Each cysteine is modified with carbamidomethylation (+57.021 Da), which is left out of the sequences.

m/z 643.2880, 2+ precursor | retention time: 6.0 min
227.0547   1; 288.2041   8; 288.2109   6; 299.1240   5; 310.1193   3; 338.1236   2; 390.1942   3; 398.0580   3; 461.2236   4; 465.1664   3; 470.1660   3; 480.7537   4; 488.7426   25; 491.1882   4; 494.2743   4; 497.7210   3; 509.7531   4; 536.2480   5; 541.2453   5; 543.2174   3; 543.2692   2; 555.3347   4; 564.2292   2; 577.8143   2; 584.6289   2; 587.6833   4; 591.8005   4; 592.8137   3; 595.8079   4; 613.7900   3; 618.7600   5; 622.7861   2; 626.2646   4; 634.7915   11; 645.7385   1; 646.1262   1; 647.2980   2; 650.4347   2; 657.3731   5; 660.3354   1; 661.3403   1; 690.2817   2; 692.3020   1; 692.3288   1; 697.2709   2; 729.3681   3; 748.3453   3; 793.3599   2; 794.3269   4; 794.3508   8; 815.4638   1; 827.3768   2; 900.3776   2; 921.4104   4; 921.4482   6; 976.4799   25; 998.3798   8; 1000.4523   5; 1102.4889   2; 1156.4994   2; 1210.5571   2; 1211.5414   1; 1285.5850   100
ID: no confident match
Measured neutral mass: 1284.561 Da

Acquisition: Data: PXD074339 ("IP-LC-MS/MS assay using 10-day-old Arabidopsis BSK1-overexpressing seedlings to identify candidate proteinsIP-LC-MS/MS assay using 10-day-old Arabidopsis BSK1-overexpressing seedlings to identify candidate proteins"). Sample species: Arabidopsis thaliana. Peptides were generated by digestion with trypsin. Measured on timsTOF Pro (CID).